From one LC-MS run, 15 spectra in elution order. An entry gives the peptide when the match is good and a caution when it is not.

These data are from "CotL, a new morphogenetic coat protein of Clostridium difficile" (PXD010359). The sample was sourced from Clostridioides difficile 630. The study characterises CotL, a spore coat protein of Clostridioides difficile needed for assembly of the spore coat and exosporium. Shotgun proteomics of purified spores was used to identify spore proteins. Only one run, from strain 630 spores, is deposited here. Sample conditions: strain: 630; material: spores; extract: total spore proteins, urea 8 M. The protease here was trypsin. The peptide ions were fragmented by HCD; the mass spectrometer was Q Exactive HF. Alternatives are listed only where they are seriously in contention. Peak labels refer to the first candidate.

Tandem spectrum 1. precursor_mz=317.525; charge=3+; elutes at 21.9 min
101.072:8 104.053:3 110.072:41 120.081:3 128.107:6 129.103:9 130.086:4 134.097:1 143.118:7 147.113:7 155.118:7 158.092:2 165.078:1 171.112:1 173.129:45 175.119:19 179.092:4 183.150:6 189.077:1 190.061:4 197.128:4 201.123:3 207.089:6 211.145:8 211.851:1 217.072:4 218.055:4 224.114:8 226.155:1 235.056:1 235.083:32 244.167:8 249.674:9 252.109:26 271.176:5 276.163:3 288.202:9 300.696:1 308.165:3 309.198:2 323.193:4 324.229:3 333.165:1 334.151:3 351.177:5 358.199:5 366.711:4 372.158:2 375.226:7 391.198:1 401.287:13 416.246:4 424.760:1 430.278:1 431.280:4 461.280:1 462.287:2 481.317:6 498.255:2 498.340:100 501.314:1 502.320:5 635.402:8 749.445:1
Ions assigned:
| m/z | ion |
|---|---|
| 110.07 | immonium H |
| 158.09 | y1-NH3 |
| 173.13 | a2 |
| 175.12 | y1 |
| 183.15 | PL-CO internal |
| 201.12 | b2 |
| 211.15 | PL internal |
| 224.11 | NH-CO internal |
| 249.67 | y4(2+) |
| 252.11 | NH internal |
| 271.18 | y2-NH3 |
| 288.20 | y2 |
| 324.23 | PLI internal |
| 351.18 | VNH internal |
| 366.71 | y6-NH3(2+) |
| 375.23 | y6(2+) |
| 401.29 | y3 |
| 416.25 | y7-NH3(2+) |
| 424.76 | y7(2+) |
| 481.32 | y4-NH3 |
| 498.34 | y4 |
| 635.40 | y5 |
| 749.45 | y6 |
Best match: TVNHPLIR at M+1
Reliability: 99%
Molecular formula: C42H72N14O11 | Theoretical neutral mass: 948.5505 Da | Species: Clostridioides difficile

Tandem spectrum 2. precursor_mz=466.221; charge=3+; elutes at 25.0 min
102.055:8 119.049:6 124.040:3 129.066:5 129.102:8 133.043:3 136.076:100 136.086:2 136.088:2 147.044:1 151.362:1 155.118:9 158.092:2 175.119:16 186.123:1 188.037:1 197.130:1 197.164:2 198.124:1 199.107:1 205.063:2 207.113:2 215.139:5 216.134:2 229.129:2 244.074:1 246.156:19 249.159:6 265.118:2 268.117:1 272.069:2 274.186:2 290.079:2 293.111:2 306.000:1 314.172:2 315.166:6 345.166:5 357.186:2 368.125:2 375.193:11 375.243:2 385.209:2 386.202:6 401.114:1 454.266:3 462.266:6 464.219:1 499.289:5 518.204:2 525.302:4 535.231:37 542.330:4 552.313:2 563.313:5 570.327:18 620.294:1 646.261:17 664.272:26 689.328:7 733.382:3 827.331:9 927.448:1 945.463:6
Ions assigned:
| m/z | ion |
|---|---|
| 102.06 | immonium E |
| 133.04 | immonium C(cam) |
| 136.08 | immonium Y |
| 158.09 | y1-NH3 |
| 175.12 | y1 |
| 186.12 | b1 |
| 229.13 | y2-NH3 |
| 246.16 | y2 |
| 265.12 | YE-CO internal |
| 268.12 | y4(2+) |
| 272.07 | EC[+57.0215]-H2O internal |
| 290.08 | EC[+57.0215] internal |
| 293.11 | YE internal |
| 314.17 | EAL internal |
| 315.17 | b2 |
| 357.19 | y3-H2O |
| 375.19 | y3 |
| 385.21 | EALA internal |
| 386.20 | b3 |
| 499.29 | b4 |
| 518.20 | y4-NH3 |
| 535.23 | y4 |
| 542.33 | a5 |
| 552.31 | b5-H2O |
| 570.33 | b5 |
| 646.26 | y5-H2O |
| 664.27 | y5 |
| 733.38 | b6 |
| 827.33 | y6 |
Best match: [+57.0215]-KEALAYEC[+57.0215]EAR
Reliability: 55%
Not ruled out: K[+57.0215]EALAYEC[+57.0215]EAR (20%); KE[+57.0215]ALAYEC[+57.0215]EAR (10%)
The peaks do not settle the modification site.
Species: Clostridioides difficile

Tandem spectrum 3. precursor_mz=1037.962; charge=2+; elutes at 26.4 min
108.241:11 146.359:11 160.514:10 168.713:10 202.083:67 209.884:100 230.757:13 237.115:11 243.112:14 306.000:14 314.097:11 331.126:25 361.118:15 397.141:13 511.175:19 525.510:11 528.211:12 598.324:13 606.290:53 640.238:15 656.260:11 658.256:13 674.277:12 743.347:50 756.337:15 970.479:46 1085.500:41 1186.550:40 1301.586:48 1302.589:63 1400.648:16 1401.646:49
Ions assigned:
| m/z | ion |
|---|---|
| 202.08 | b2 |
| 314.10 | b3-NH3 |
| 331.13 | b3 |
| 361.12 | C[+57.0215]EA internal |
| 528.21 | b5-H2O |
| 606.29 | y5 |
| 656.26 | b6-H2O |
| 674.28 | b6 |
| 743.35 | y6 |
| 756.34 | y13-NH3(2+) |
| 970.48 | y8 |
| 1085.50 | y9 |
| 1186.55 | y10 |
| 1301.59 | y11 |
| 1302.59 | y11 iso1 |
| 1400.65 | y12 |
| 1401.65 | y12 iso1 |
Best match: SNETNQVDTDNIHC[+57.0215]EAVK at M+1
Reliability: 99%
Molecular formula: C82H132N26O35S | Theoretical neutral mass: 2072.9069 Da | Species: Clostridioides difficile

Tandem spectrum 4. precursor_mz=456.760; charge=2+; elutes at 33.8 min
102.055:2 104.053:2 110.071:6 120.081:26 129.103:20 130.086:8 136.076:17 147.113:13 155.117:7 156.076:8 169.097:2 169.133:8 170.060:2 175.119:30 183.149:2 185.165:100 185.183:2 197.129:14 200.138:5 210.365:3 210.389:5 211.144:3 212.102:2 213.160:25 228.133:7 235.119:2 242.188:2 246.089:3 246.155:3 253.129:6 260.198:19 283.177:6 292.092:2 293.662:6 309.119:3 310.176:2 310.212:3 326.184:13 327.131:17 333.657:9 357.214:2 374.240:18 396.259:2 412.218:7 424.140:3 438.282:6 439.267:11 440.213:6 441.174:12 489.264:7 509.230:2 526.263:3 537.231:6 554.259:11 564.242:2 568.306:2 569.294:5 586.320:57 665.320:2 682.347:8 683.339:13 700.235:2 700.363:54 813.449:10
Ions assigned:
| m/z | ion |
|---|---|
| 129.10 | y1-H2O |
| 130.09 | y1-NH3 |
| 147.11 | y1 |
| 185.17 | a2 |
| 200.14 | IN-CO internal |
| 212.10 | NP internal |
| 213.16 | b2 |
| 228.13 | IN internal |
| 242.19 | y2-H2O |
| 260.20 | y2 |
| 293.66 | y5(2+) |
| 310.18 | b3-NH3 |
| 327.13 | NPN[+0.9840] internal |
| 357.21 | y3-NH3 |
| 374.24 | y3 |
| 440.21 | INPN[+0.9840] internal |
| 441.17 | NPN[+0.9840]N internal |
| 489.26 | y4 |
| 569.29 | y5-NH3 |
| 586.32 | y5 |
| 683.34 | y6-NH3 |
| 700.36 | y6 |
| 813.45 | y7 |
Best match: VINPN[+0.9840]NLK
Reliability: 95%
Not ruled out: VINPNN[+0.9840]LK (5%)
The peaks do not settle the modification site.
Molecular formula: C40H69N11O13 | Theoretical neutral mass: 911.5076 Da | Species: Clostridioides difficile

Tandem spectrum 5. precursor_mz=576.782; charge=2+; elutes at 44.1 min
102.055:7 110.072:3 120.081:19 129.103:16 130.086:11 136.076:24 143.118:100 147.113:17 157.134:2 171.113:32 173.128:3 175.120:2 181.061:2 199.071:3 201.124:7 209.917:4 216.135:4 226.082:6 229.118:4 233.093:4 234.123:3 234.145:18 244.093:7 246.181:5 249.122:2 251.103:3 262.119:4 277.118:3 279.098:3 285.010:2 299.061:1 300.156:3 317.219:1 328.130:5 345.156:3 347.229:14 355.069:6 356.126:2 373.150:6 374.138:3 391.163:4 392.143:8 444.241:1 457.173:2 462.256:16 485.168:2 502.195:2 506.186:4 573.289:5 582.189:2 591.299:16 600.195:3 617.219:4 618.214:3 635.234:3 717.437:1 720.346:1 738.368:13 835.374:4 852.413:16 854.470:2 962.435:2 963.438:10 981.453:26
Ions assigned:
| m/z | ion |
|---|---|
| 102.06 | immonium E |
| 120.08 | immonium F |
| 129.10 | y1-H2O |
| 130.09 | y1-NH3 |
| 143.12 | a2 |
| 147.11 | y1 |
| 171.11 | b2 |
| 173.13 | LS-CO internal |
| 201.12 | LS internal |
| 216.14 | y2-H2O |
| 226.08 | EN-H2O internal |
| 229.12 | VE internal |
| 234.12 | NF-CO internal |
| 234.15 | y2 |
| 244.09 | EN internal |
| 249.12 | FE-CO internal |
| 262.12 | NF internal |
| 277.12 | FE internal |
| 300.16 | b3 |
| 347.23 | y3 |
| 373.15 | ENF-H2O internal |
| 374.14 | FED-H2O internal |
| 391.16 | ENF internal |
| 392.14 | FED internal |
| 444.24 | y4-H2O |
| 462.26 | y4 |
| 506.19 | NFED internal |
| 573.29 | y5-H2O |
| 591.30 | y5 |
| 738.37 | y6 |
| 852.41 | y7 |
| 963.44 | y8-H2O |
| 981.45 | y8 |
Best match: AVENFEDLSK at M+1
Reliability: 99%
Molecular formula: C50H78N12O19 | Theoretical neutral mass: 1150.5506 Da | Species: Clostridioides difficile

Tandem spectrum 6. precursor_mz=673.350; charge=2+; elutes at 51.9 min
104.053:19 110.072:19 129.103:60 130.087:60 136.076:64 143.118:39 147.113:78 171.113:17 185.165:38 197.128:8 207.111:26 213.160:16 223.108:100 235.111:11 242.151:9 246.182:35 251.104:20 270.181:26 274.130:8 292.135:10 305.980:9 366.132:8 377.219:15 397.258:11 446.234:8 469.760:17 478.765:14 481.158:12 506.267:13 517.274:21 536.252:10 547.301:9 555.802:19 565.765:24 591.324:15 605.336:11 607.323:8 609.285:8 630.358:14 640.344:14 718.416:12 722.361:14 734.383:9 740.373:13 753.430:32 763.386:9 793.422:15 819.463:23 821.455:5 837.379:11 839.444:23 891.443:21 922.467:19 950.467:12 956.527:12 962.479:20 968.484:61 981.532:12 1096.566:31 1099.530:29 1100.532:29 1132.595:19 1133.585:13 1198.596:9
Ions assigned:
| m/z | ion |
|---|---|
| 104.05 | immonium M |
| 110.07 | immonium H |
| 129.10 | y1-H2O |
| 130.09 | y1-NH3 |
| 136.08 | immonium Y |
| 147.11 | y1 |
| 185.17 | LV-CO internal |
| 207.11 | a2 |
| 213.16 | LV internal |
| 235.11 | b2 |
| 246.18 | y2 |
| 377.22 | y3 |
| 469.76 | y8-H2O(2+) |
| 478.77 | y8(2+) |
| 506.27 | y4 |
| 555.80 | y10(2+) |
| 591.32 | y11(2+) |
| 605.34 | y5 |
| 609.29 | b6-H2O |
| 718.42 | y6 |
| 722.36 | b7-H2O |
| 740.37 | b7 |
| 819.46 | y7 |
| 839.44 | b8 |
| 950.47 | b9-H2O |
| 956.53 | y8 |
| 968.48 | b9 |
| 1099.53 | b10 |
| 1100.53 | b10 iso1 |
| 1198.60 | b11 |
Best match: YAGPHTLVEMVK at M+1
Reliability: 90%
Molecular formula: C61H97N15O17S | Theoretical neutral mass: 1343.6908 Da | Species: Clostridioides difficile

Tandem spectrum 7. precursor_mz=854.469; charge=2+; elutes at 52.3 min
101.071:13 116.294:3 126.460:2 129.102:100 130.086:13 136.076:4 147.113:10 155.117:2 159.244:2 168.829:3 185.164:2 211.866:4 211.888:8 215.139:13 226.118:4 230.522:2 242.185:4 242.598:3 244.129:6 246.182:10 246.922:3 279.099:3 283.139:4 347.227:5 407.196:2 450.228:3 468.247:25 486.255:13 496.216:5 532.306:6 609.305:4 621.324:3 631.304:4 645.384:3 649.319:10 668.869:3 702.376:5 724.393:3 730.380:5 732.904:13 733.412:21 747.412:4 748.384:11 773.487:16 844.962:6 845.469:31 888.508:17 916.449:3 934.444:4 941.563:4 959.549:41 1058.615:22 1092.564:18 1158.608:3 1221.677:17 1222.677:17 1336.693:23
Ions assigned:
| m/z | ion |
|---|---|
| 129.10 | y1-H2O |
| 130.09 | y1-NH3 |
| 136.08 | immonium Y |
| 147.11 | y1 |
| 215.14 | a2 |
| 242.19 | LK internal |
| 244.13 | KD internal |
| 246.18 | y2 |
| 347.23 | y3 |
| 468.25 | b4-H2O |
| 486.26 | b4 |
| 532.31 | y5 |
| 621.32 | a5 |
| 631.30 | b5-H2O |
| 645.38 | y6 |
| 649.32 | b5 |
| 668.87 | y12(2+) |
| 724.39 | y13-NH3(2+) |
| 730.38 | b6-H2O |
| 732.90 | y13(2+) |
| 733.41 | y13(2+) iso1 |
| 748.38 | b6 |
| 773.49 | y7 |
| 844.96 | prec-H2O(2+) |
| 845.47 | prec-NH3(2+) |
| 888.51 | y8 |
| 916.45 | b8-H2O |
| 934.44 | b8 |
| 959.55 | y9 |
| 1058.62 | y10 |
| 1158.61 | b10-NH3 |
| 1221.68 | y11 |
| 1222.68 | y11 iso1 |
| 1336.69 | y12 |
Best match: ELKDYVADKLNATVK at M+1
Reliability: 99%
Molecular formula: C76H127N19O25 | Theoretical neutral mass: 1705.9251 Da | Species: Clostridioides difficile

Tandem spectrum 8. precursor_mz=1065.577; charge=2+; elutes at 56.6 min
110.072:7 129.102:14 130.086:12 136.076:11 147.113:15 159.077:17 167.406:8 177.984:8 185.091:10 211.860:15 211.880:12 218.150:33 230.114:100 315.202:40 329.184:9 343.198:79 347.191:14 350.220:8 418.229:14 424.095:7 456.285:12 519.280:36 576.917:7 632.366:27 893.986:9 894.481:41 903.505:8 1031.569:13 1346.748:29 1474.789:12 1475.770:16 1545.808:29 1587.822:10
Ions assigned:
| m/z | ion |
|---|---|
| 129.10 | y1-H2O |
| 130.09 | y1-NH3 |
| 147.11 | y1 |
| 159.08 | b2 |
| 218.15 | y2 |
| 230.11 | b3 |
| 315.20 | a4 |
| 329.18 | y3-H2O |
| 343.20 | b4 |
| 347.19 | y3 |
| 418.23 | y4 |
| 456.29 | b5 |
| 519.28 | y5 |
| 632.37 | y6 |
| 893.99 | y17(2+) |
| 894.48 | y17(2+) iso1 |
| 903.51 | y9 |
| 1031.57 | y10 |
| 1474.79 | y14 |
| 1545.81 | y15 |
Best match: SAAILQAEGEKQSAILTAEAK at M+1
Reliability: 99%
Molecular formula: C91H157N25O33 | Theoretical neutral mass: 2128.1376 Da | Species: Clostridioides difficile

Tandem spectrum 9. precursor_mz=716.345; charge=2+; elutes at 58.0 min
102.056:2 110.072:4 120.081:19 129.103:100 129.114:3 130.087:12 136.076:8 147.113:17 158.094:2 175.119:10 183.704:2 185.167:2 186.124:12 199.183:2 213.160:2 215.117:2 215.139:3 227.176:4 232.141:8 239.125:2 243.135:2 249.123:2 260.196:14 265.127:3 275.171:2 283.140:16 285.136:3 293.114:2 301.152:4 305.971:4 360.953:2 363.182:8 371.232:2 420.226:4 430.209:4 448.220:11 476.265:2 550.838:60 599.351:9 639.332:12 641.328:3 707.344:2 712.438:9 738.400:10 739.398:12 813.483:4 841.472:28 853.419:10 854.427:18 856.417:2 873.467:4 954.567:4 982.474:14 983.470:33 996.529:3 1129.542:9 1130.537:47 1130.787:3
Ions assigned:
| m/z | ion |
|---|---|
| 102.06 | immonium E |
| 120.08 | immonium F |
| 129.11 | immonium R |
| 136.08 | immonium Y |
| 158.09 | y1-NH3 |
| 175.12 | y1 |
| 215.12 | y2-NH3 |
| 232.14 | y2 |
| 283.14 | b3-H2O |
| 301.15 | b3 |
| 363.18 | y3 |
| 420.23 | a4 |
| 430.21 | b4-H2O |
| 448.22 | b4 |
| 476.27 | y4 |
| 639.33 | y5 |
| 738.40 | y6 |
| 739.40 | y6 iso1 |
| 853.42 | y7 |
| 854.43 | y7 iso1 |
| 982.47 | y8 |
| 983.47 | y8 iso1 |
| 1129.54 | y9 |
| 1130.54 | y9 iso1 |
Best match: DGKFEDVYIMGR at M+2
Reliability: 99%
Molecular formula: C63H96N16O20S | Theoretical neutral mass: 1428.6708 Da | Species: Clostridioides difficile

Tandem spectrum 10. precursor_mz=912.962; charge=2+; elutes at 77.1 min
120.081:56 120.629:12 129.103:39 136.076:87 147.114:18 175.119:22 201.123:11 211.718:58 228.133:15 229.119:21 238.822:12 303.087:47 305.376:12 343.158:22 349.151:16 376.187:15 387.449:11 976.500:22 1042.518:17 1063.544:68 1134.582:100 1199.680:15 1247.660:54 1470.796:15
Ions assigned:
| m/z | ion |
|---|---|
| 120.08 | immonium F |
| 129.10 | y1-H2O |
| 147.11 | y1 |
| 201.12 | a2 |
| 229.12 | b2 |
| 343.16 | b3 |
| 349.15 | NSF internal |
| 976.50 | y9 |
| 1063.54 | y10 |
| 1134.58 | y11 |
| 1247.66 | y12 |
Best match: VENSFIASGC[+57.0215]LIEGTVK at M+1
Reliability: 90%
Molecular formula: C79H130N20O27S | Theoretical neutral mass: 1822.9135 Da | Species: Clostridioides difficile

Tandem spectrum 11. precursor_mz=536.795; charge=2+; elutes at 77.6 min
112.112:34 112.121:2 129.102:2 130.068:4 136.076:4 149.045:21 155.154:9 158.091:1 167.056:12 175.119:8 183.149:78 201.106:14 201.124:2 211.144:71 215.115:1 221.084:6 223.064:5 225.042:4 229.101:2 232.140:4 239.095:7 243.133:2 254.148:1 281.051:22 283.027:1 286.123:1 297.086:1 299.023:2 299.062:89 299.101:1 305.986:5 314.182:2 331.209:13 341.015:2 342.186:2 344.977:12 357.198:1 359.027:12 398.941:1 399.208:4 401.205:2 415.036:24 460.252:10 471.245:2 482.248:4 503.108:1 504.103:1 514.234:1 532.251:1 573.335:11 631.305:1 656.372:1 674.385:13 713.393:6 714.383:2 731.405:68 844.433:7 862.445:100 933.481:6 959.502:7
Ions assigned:
| m/z | ion |
|---|---|
| 112.11 | a1 |
| 158.09 | y1-NH3 |
| 175.12 | y1 |
| 183.15 | a2 |
| 211.14 | b2 |
| 215.12 | y2-NH3 |
| 232.14 | y2 |
| 243.13 | LE internal |
| 314.18 | y3-NH3 |
| 331.21 | y3 |
| 342.19 | b3 |
| 357.20 | y7-H2O(2+) |
| 399.21 | b4 |
| 401.21 | GTLE internal |
| 460.25 | y4 |
| 482.25 | b5-H2O |
| 573.34 | y5 |
| 656.37 | y6-H2O |
| 674.39 | y6 |
| 713.39 | y7-H2O |
| 714.38 | y7-NH3 |
| 731.41 | y7 |
| 844.43 | y8-H2O |
| 862.45 | y8 |
| 933.48 | y9 |
Best match: [+26.0157]-IAMGTLEVGR
Reliability: 85%
Not ruled out: none of these (15%)
Theoretical neutral mass: 1071.5747 Da | Species: Clostridioides difficile

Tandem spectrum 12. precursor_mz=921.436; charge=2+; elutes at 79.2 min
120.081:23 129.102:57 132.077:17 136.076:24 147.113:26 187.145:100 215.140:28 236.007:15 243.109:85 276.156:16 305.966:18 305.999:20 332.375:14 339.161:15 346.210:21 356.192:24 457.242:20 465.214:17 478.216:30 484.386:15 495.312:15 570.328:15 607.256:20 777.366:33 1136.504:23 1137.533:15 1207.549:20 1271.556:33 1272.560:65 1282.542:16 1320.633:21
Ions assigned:
| m/z | ion |
|---|---|
| 120.08 | immonium F |
| 129.10 | y1-H2O |
| 147.11 | y1 |
| 187.15 | a2 |
| 215.14 | b2 |
| 276.16 | y2 |
| 356.19 | LNQ internal |
| 457.24 | b4 |
| 478.22 | y4 |
| 570.33 | b5 |
| 607.26 | y5 |
| 777.37 | y7 |
| 1207.55 | y11-CH4SO |
| 1271.56 | y11 |
| 1272.56 | y11 iso1 |
| 1320.63 | y12-CH4SO |
Best match: TLNQLAEM[+15.9949]FGIESDEK at M+1
Reliability: 99%
Molecular formula: C78H125N19O30S | Theoretical neutral mass: 1839.8560 Da | Species: Clostridioides difficile

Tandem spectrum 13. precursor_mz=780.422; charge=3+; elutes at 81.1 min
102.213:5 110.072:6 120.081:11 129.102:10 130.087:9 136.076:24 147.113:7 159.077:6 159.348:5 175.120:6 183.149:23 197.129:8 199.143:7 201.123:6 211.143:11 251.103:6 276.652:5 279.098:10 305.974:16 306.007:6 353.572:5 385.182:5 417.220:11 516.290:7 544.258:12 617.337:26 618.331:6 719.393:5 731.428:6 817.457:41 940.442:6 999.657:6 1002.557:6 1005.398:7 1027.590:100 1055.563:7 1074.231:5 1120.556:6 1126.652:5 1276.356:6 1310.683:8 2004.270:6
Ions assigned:
| m/z | ion |
|---|---|
| 110.07 | immonium H |
| 159.08 | b2 |
| 175.12 | y1 |
| 183.15 | LP-CO internal |
| 197.13 | PV internal |
| 199.14 | VV internal |
| 201.12 | TV internal |
| 211.14 | LP internal |
| 417.22 | y4 |
| 516.29 | y5 |
| 617.34 | y6 |
| 817.46 | y8 |
| 1027.59 | y10 |
| 1126.65 | y11 |
Best match: TGLPVVHM[+15.9949]C[+57.0215]TVVPISLTVGANR at M+2
Reliability: 90%
Molecular formula: C101H173N29O30S2 | Theoretical neutral mass: 2336.2345 Da | Species: Clostridioides difficile

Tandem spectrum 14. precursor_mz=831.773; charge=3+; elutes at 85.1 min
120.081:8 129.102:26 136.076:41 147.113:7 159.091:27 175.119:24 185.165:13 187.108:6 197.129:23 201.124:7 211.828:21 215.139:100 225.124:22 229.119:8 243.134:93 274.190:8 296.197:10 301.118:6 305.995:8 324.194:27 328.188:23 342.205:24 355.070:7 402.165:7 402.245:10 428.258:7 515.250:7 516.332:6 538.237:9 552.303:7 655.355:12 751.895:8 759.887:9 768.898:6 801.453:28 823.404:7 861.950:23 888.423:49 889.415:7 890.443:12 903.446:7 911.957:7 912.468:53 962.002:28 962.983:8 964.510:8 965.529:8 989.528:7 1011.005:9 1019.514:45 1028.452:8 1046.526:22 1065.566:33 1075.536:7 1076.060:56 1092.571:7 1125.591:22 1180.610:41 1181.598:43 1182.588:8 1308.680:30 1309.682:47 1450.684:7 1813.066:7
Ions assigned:
| m/z | ion |
|---|---|
| 136.08 | immonium Y |
| 175.12 | y1 |
| 201.12 | VT internal |
| 215.14 | a2 |
| 225.12 | b2-H2O |
| 229.12 | LD internal |
| 243.13 | b2 |
| 274.19 | y2 |
| 324.19 | b3-H2O |
| 328.19 | VLD internal |
| 342.21 | b3 |
| 402.25 | y3 |
| 552.30 | b5-H2O |
| 759.89 | y13-H2O(2+) |
| 768.90 | y13(2+) |
| 801.45 | y7 |
| 861.95 | y15(2+) |
| 888.42 | b16-NH3(2+) |
| 903.45 | y16-H2O(2+) |
| 912.47 | y16(2+) |
| 962.00 | y17(2+) |
| 964.51 | y8 |
| 1011.01 | y18-NH3(2+) |
| 1019.51 | y18(2+) |
| 1065.57 | y9 |
| 1076.06 | y19(2+) |
| 1125.59 | y20(2+) |
| 1180.61 | y10 |
| 1308.68 | y11 |
| 1309.68 | y11 iso1 |
Best match: ELVLDVTGEN[+0.9840]IKDTYTNAIQVR at M+1
Reliability: 90%
Molecular formula: C108H178N28O39 | Theoretical neutral mass: 2491.2806 Da | Species: Clostridioides difficile

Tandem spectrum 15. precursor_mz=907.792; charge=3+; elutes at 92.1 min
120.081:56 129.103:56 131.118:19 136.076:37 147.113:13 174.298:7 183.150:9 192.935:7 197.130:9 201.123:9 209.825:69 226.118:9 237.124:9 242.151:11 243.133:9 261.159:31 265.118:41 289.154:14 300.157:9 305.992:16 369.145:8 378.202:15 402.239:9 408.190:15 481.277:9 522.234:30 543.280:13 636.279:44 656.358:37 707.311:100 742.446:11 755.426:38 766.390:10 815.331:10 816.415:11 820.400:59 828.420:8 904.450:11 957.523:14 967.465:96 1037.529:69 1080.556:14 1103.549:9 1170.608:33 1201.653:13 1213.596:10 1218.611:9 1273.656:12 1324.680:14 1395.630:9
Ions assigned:
| m/z | ion |
|---|---|
| 120.08 | immonium F |
| 129.10 | y1-H2O |
| 147.11 | y1 |
| 226.12 | b2-H2O |
| 243.13 | LE internal |
| 261.16 | LF internal |
| 300.16 | EVA internal |
| 408.19 | y3 |
| 522.23 | y4 |
| 543.28 | b5 |
| 636.28 | y5 |
| 656.36 | b6 |
| 707.31 | y6 |
| 755.43 | b7 |
| 820.40 | y7 |
| 967.47 | y8 |
| 1080.56 | y9 |
| 1395.63 | y12 |
Best match: DKEVAIVGGGNTALEDALFLANNC[+57.0215]TK at M+1
Reliability: 85%
Not ruled out: none of these (15%)
Molecular formula: C116H190N32O41S | Theoretical neutral mass: 2719.3487 Da | Species: Clostridioides difficile